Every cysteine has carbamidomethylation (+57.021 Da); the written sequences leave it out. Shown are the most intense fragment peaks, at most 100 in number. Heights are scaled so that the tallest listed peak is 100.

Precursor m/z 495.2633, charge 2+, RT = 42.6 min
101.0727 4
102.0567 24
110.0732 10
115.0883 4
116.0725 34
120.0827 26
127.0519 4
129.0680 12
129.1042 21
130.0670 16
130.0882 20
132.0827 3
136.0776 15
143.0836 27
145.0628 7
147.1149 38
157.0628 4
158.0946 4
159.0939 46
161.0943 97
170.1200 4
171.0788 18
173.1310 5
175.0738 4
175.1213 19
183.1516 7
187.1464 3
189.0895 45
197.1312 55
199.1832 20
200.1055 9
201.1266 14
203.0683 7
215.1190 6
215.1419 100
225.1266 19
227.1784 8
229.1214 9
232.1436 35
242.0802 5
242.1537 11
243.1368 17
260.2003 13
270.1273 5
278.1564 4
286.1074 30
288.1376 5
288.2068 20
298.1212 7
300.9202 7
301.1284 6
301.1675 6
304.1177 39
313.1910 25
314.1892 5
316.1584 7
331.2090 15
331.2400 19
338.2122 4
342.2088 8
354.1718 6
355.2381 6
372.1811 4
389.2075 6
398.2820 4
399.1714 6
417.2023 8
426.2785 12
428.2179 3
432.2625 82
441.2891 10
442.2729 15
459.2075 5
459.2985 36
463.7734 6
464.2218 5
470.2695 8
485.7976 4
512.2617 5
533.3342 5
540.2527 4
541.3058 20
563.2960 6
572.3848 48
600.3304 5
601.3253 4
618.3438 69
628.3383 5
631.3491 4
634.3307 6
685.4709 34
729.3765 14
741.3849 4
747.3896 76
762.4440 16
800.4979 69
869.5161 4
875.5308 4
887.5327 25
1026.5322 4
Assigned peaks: 175.12 -> y1 +R; 232.14 -> y2 +G; 432.26 -> y4 +TV; 618.34 -> y5 +W; 747.39 -> y6 +E; 243.14 -> b2 +EI; 372.18 -> b3 +E; 158.09 -> y1-NH3; 215.12 -> y2-NH3; 314.19 -> y3-NH3; 600.33 -> y5-H2O; 729.38 -> y6-H2O; 225.13 -> b2-H2O; 354.17 -> b3-H2O; 540.25 -> b4-H2O; 102.06 -> a1; 215.14 -> a2; 159.09 -> W immonium
Potential peptides:
1. EIEWTVGR, 99%
Theoretical neutral mass: 988.4978 Da; Intensity explained: 31%; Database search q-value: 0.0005; Observed mass: 988.512 Da

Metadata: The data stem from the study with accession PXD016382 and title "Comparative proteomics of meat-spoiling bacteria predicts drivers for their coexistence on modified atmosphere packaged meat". Sample conditions: material: bacterial cells; medium: meat simulation medium; time: exponential growth phase. The digesting enzyme was trypsin. MS instrument: Q Exactive HF-X | fragmentation: HCD.